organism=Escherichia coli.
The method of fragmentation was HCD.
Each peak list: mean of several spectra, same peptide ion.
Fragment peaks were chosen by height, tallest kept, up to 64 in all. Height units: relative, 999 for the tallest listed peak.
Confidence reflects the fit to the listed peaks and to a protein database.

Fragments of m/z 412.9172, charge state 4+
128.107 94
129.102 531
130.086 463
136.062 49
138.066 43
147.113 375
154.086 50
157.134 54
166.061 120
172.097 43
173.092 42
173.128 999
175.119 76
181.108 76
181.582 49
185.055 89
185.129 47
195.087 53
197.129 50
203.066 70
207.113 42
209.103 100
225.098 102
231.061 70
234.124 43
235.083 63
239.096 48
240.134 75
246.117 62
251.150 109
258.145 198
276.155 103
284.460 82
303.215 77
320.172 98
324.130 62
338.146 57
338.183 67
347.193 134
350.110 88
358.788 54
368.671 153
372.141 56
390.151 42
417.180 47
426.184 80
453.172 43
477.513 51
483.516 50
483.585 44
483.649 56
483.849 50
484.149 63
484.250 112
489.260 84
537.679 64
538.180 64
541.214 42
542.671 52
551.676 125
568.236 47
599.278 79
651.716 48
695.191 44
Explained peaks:
y1-H2O	129.10
y1-NH3	130.09
y1	147.11
a2	173.13
int HA-CO	181.11
int DD-CO	203.07
int HA	209.10
int DD	231.06
y6^3+	246.12
int IH	251.15
y2-H2O	258.15
y2	276.16
y7^3+	284.46
b3-H2O	320.17
int DHA	324.13
int HAE	338.15
b3	338.18
y3	347.19
y6^2+	368.67
int HDH	390.15
y7-H2O^2+	417.18
y7^2+	426.18
int DHAE	453.17
y12^3+	483.52
y12^3+ isotope	483.85
y4	484.25
y9^2+	541.21
b5	568.24
y5	599.28
Best hit: SIHDDDDDHDHAEK 99%
Bond coverage: 10 of 13 | Order not shown by the fragments: S1-I2